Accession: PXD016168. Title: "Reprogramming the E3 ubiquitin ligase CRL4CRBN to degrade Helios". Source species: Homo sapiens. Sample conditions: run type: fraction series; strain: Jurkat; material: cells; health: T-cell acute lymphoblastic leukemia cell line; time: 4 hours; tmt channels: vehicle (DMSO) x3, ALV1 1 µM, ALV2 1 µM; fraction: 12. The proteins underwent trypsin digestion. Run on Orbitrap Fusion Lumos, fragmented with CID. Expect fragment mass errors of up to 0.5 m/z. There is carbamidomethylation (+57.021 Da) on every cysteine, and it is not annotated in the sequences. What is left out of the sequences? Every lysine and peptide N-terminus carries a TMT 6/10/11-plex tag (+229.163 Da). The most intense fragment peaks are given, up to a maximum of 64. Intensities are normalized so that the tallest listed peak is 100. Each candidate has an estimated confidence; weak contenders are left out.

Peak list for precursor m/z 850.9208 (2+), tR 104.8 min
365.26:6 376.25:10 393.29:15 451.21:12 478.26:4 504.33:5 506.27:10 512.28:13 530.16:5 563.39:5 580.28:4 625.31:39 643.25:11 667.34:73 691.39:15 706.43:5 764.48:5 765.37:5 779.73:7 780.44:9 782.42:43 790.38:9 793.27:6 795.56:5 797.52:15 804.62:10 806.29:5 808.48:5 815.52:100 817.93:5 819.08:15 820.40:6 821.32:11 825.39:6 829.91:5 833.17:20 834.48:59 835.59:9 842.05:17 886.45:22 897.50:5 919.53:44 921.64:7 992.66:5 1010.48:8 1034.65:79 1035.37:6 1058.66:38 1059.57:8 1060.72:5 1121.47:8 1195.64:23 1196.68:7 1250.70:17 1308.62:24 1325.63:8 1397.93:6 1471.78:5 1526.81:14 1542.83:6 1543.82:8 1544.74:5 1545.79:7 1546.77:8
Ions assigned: 451.21: y3 +FER, 580.28: y4 +E, 667.34: y5 +S, 782.42: y6 +D, 897.50: y7 +D, 1010.48: y8 +L, 1195.64: y10 +GQ, 1308.62: y11 +L, 393.29: b1 +Y, 506.27: b2 +L, 563.39: b3 +G, 691.39: b4 +Q, 804.62: b5 +L, 919.53: b6 +D, 1034.65: b7 +D, 1250.70: b9 +SE, 1526.81: b11 +FE, 764.48: y6-H2O, 365.26: a1, 478.26: a2, 1121.47: y9-NH3 or b8, 842.05: parent-H2O(2+), 1196.68: y10 13C
Interpretation: YLGQLDDSEFER [high]
PTMs: only the fixed ones; Monoisotopic mass: 1699.8256 Da; Precursor mass error: +0.8 ppm; Bond coverage: 10 of 11; From protein: Protein GUCD1 (GUCD1, Q96NT3); Position in protein: 44-55; Organism: Homo sapiens; Observed mass: 1699.827 Da; Stretches of unproven order: F10-E11